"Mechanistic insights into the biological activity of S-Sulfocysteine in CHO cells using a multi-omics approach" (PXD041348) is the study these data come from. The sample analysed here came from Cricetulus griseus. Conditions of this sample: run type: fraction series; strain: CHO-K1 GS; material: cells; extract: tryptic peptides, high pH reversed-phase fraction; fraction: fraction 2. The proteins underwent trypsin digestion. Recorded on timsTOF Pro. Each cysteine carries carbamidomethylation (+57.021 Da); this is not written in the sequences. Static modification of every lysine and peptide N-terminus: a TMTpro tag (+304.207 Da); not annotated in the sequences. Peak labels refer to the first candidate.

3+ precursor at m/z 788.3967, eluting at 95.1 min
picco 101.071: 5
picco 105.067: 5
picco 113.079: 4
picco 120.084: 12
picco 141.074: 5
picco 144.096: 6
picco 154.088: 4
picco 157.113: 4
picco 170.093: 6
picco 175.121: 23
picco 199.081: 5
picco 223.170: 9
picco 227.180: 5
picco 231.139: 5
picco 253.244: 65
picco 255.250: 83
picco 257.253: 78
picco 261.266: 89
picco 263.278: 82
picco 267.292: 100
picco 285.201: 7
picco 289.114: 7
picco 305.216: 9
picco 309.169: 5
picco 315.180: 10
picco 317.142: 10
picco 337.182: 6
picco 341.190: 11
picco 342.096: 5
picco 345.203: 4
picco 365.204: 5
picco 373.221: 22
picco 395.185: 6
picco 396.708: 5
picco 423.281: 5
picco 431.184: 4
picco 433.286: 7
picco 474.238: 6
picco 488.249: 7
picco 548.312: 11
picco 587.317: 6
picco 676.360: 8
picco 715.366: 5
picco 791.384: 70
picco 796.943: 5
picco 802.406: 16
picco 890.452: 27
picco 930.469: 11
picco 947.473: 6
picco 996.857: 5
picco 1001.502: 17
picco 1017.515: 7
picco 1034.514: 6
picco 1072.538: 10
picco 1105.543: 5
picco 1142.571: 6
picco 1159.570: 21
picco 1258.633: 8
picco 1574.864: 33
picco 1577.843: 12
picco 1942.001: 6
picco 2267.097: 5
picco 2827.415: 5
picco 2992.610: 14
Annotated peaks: 101.071 (imm Q), 175.121 (y1), 305.216 (cleaved tag), 373.221 (y3), 488.249 (y4), 587.317 (y5), 676.360 (b4), 715.366 (y6), 791.384 (b5), 802.406 (y7), 890.452 (b6), 930.469 (y8), 947.473 (b7), 1001.502 (y9), 1034.514 (b8), 1072.538 (y10), 1105.543 (b9), 1159.570 (y11), 1258.633 (y12)
Potential peptides:
1) GADQDVGSAVSAAQSQVDPTR (near certain)
Mods: only the fixed ones | Calculated monoisotopic mass: 2362.1685 Da | Intensity explained: 27% | Source protein: Translation initiation factor eIF2B subunit delta (Eif2b4, A0A9J7G9K9) | Protein positions: 75-95 | Protein's organism: Cricetulus griseus | Precursor neutral mass: 2362.168 Da